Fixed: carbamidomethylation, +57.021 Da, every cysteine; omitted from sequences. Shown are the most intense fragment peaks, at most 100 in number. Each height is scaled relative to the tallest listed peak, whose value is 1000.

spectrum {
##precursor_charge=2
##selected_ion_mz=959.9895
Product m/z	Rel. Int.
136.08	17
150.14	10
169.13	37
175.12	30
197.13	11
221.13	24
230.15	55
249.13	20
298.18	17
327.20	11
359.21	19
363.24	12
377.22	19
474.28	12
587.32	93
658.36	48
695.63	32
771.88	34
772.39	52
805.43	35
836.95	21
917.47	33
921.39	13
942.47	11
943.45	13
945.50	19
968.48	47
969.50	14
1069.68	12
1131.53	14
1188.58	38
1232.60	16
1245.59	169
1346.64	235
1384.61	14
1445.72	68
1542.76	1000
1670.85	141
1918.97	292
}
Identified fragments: [(175.12, "y1 +R"), (587.32, "y5"), (658.36, "y6 +A"), (805.43, "y7 +F"), (968.48, "y8 +Y"), (1131.53, "y9 +Y"), (1188.58, "y10 +G"), (1245.59, "y11 +G"), (1346.64, "y12 +T"), (1445.72, "y13 +V"), (1542.76, "y14 +P"), (771.88, "y14²⁺"), (1670.85, "y15 +K"), (249.13, "b2 +FT"), (377.22, "b3 +K"), (474.28, "b4 +P"), (359.21, "b3-H2O"), (221.13, "a2"), (1918.97, "parent"), (169.13, "int PV-CO"), (197.13, "int PV"), (230.15, "int TK"), (298.18, "int PVT"), (327.20, "int TKP"), (136.08, "imm Y"), (772.39, "y14²⁺ iso1")]
Peptide candidates:
1. FTKPVTGGYYFAPSVER: 0.99
Modified residues: none | Chemical formula: C91H131N21O25 | Cleavages seen: 12 of 16 | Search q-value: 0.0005 | Precursor neutral mass: 1917.964 Da | Stretches of unproven order: F1-T2, P13-E16

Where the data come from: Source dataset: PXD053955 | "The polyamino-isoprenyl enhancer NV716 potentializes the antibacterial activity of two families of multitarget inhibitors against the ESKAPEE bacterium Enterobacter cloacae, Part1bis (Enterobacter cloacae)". The sample originates from Enterobacter cloacae. Sample details: strain: ATCC 23355; material: cell lysate; extract: streptavidin enrichment of click-labelled proteins. Digestion enzyme: trypsin. Source instrument: Q Exactive Plus. The peak lists were processed by MaxQuant, which moves fragments of known charge to their 1+ m/z.